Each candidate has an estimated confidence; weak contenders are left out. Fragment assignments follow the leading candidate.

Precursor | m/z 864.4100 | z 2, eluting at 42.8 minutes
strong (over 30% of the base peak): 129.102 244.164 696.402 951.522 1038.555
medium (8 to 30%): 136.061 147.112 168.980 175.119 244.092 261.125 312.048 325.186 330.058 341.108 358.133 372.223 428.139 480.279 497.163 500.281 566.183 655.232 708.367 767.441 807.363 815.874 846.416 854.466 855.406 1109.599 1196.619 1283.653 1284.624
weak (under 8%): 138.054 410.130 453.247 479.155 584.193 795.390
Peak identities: y1 +K at 147.112, y2 +P at 244.164, y4 +GA at 372.223, y5 +Q at 500.281, y7 +PV at 696.402, y8 +A at 767.441, y9 +S at 854.466, y10 +P at 951.522, y11 +S at 1038.555, y12 +A at 1109.599, y13 +S at 1196.619, y14 +S at 1283.653, b2 +QD at 244.092, b3 +N at 358.133, y1-H2O at 129.102, b3-NH3 at 341.108, b4-NH3 at 428.139, prec-H2O++ at 855.406, int(PVQ) at 325.186, int(PVQGA) at 453.247
Best candidate: QDNSSSASPSAPVQGAPK
Posterior probability: 99%
Runners-up: none
Calculated monoisotopic mass: 1726.8122 Da
Matched intensity: 71%
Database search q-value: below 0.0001
Order taken from the database: Q1-D2, P12-V13, G15-A16

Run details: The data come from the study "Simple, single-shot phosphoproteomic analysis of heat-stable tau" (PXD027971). The study's record names Macaca mulatta and Rattus norvegicus. The sample: material: dorsolateral prefrontal cortex; time: 25.3 years of age; age group: aged; extract: heat-stable fraction, total lysate (unenriched). enzyme=trypsin. Instrument of acquisition: Q Exactive.